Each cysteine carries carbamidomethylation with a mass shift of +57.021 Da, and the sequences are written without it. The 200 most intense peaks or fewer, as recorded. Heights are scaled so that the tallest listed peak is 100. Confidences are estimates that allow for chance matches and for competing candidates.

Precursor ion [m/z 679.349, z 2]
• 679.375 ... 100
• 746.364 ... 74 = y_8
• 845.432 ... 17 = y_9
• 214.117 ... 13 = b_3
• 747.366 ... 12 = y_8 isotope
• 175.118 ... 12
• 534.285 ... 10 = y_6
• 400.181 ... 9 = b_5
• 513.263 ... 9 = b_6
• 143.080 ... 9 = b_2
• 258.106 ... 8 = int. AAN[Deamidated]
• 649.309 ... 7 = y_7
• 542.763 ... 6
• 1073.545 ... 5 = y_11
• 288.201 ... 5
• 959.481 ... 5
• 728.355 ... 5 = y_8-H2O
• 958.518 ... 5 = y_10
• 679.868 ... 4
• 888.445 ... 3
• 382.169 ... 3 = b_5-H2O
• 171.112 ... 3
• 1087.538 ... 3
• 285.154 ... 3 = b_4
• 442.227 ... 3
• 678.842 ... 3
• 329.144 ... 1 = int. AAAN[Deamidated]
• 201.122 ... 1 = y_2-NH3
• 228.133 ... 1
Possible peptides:
  AAAAN[Deamidated]IVPN[Deamidated]STGAAK (confidence 0.99)
Formula: C57H96N16O22; Matched intensity: 57%; Bonds covered: 8 of 14

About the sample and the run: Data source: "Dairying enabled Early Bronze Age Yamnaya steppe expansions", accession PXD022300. Ancient dental calculus from individuals of the western Eurasian steppe, from the Eneolithic to the Late Bronze Age, was analysed by shotgun palaeoproteomics. The aim was to detect dietary milk proteins and their animal source, and to test whether dairying began at the start of the Early Bronze Age. Each run is one individual's calculus extract. Proteins were subjected to digestion with trypsin. MS/MS acquired on Q Exactive HF.